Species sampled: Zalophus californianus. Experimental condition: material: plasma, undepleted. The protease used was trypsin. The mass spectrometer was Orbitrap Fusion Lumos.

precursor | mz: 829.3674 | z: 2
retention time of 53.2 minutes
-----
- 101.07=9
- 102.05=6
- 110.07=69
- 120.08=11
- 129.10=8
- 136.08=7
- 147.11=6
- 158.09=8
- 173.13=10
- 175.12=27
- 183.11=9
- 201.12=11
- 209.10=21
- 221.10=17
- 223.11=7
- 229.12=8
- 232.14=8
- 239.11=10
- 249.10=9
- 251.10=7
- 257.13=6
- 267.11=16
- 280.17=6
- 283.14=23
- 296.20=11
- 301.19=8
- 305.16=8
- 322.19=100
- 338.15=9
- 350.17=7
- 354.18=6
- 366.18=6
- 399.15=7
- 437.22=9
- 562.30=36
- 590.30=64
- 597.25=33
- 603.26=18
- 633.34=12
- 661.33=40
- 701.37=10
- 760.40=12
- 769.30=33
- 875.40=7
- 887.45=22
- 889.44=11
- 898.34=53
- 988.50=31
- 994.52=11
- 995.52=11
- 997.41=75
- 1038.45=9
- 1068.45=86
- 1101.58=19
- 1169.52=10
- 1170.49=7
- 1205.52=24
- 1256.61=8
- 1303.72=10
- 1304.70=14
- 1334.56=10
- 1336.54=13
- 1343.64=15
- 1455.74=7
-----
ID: [Gln->pyro-Glu]-QLVEHAVEGDC[Carbamidomethyl]DFR (very high, 99%)
Modified residues: cyclisation to pyroglutamate on the N-terminus and carbamidomethylation on C11
Elemental formula: C70H104N20O25S
Precursor mass error: +0.0 ppm
Backbone bonds with an ion: 10 of 13
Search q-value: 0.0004
Taxon: Zalophus californianus
Residues whose order the peaks leave open: Q1-V3, G9-D10
Fragment assignments:
101.07 Imm-Q
102.05 Imm-E
110.07 Imm-H
120.08 Imm-F
158.09 y(1)-NH3
175.12 y(1)
201.12 int(VE-CO)
209.10 int(HA)
229.12 int(VE)
239.11 int(EH-CO)
249.10 int(EH-H2O)
267.11 int(EH)
296.20 a(3)
305.16 y(2)-NH3
322.19 y(2)
338.15 int(EHA)
366.18 int(VEH)
437.22 y(3)
562.30 a(5)
590.30 b(5)
597.25 y(4)
603.26 y(10)++
633.34 a(6)
661.33 b(6)
760.40 b(7)
769.30 y(6)
889.44 b(8)
898.34 y(7)
997.41 y(8)
1068.45 y(9)
1205.52 y(10)
1334.56 y(11)
1336.54 b(12)